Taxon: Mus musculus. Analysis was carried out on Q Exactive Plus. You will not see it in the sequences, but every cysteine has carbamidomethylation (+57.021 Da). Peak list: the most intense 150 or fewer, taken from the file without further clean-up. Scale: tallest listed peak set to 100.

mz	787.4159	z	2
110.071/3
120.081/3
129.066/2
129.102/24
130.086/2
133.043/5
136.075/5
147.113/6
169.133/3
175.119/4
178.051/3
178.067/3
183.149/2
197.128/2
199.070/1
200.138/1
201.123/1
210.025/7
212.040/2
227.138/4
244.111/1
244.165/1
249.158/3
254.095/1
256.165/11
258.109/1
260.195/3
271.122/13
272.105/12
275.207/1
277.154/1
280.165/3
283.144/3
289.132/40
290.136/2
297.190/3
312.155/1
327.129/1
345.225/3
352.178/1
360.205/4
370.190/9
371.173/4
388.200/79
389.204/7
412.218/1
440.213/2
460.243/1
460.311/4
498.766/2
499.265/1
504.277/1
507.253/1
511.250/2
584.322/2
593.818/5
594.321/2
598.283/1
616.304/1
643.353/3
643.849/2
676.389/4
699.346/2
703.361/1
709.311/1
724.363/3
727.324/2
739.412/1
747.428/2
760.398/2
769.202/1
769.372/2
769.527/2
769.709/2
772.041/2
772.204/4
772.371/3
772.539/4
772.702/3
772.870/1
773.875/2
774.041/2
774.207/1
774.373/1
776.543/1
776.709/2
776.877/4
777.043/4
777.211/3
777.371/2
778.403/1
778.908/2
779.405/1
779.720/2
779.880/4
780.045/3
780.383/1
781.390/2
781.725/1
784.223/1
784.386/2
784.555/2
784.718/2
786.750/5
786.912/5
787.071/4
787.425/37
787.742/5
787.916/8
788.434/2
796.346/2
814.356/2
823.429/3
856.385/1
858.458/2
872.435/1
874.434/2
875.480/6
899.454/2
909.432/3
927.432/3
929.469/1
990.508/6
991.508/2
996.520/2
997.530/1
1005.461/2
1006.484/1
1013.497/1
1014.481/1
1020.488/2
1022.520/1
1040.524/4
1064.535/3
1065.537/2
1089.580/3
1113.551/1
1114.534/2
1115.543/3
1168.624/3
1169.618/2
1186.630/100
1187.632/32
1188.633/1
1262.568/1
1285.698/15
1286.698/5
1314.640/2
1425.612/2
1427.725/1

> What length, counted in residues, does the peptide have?
It contains 14 residues.

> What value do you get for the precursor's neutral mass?
The value is 1572.817 Da, the product of (m/z − 1.00728) and 2.

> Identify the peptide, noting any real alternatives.
- CKVPVDQASESLLK: firm

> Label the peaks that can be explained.
y1-18 at 129.10, y1-17 at 130.09, a1 at 133.04, y1 at 147.11, VP-28 internal at 169.13, VP internal at 197.13, SL internal at 201.12, y2 at 260.20, b2-18 at 271.12, b2-17 at 272.11, b2 at 289.13, b2+i at 290.14, PVD internal at 312.16, a3 at 360.21, b3-18 at 370.19, b3-17 at 371.17, b3 at 388.20, b3+i at 389.20, PVDQ internal at 440.21, y4 at 460.31, PVDQA internal at 511.25, b5 at 584.32, y11^2 at 593.82, y11^2+i at 594.32, PVDQAS internal at 598.28, y12^2 at 643.35, y12^2+i at 643.85, y6 at 676.39, b6 at 699.35, y7 at 747.43, precursor-18^2 at 778.40, precursor-17^2 at 778.91, precursor-17^2+i at 779.41, precursor^2 at 787.43, precursor^2+i at 787.92, y8-17 at 858.46, y8 at 875.48, y9 at 990.51, y9+i at 991.51, y10 at 1089.58, y11-18 at 1168.62, y11-18+i at 1169.62, y11 at 1186.63, y11+i at 1187.63, y11+2i at 1188.63, y12 at 1285.70, y12+i at 1286.70, b12 at 1314.64, b13 at 1427.73

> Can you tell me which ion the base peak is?
The peak at m/z 1186.630 comes from y11, that is, the last 11 residues (PVDQASESLLK), charge 1+.

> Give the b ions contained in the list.
b2, b3, b5, b6, b12 and b13.

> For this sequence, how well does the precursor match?
Taking 787.4163 as the calculated m/z, the error equals -0.6 ppm.